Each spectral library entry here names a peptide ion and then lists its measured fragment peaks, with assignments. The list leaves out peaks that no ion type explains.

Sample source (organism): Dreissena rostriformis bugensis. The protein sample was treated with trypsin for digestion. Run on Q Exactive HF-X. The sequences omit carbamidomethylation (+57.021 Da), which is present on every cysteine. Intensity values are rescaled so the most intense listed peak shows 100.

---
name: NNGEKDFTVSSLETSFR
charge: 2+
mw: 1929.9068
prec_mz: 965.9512
mz: [926.460, 120.081, 1388.669, 1126.568, 957.453, 1273.647, 175.119, 1025.526, 229.093, 839.422, 658.274, 909.432, 956.948]
intensity: [100, 89, 84, 69, 67, 64, 57, 57, 51, 34, 33, 28, 27]
label: ["y8", "immonium F", "y12", "y10", "precursor-NH3^2", "y11", "y1", "y9", "b2", "y7", "b6", "y8-NH3", "precursor-H2O^2"]
P(correct): 90%

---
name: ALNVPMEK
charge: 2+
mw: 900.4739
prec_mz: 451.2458
mz: [504.249, 157.134, 129.102, 358.143, 185.129, 147.113, 104.053, 717.358, 130.087, 258.145, 299.172]
intensity: [100, 87, 47, 26, 26, 25, 20, 19, 18, 17, 16]
label: ["y4", "a2", "y1-H2O", "internal-PME", "b2", "y1", "immonium M", "y6", "y1-NH3", "y2-H2O", "b3"]
P(correct): 95%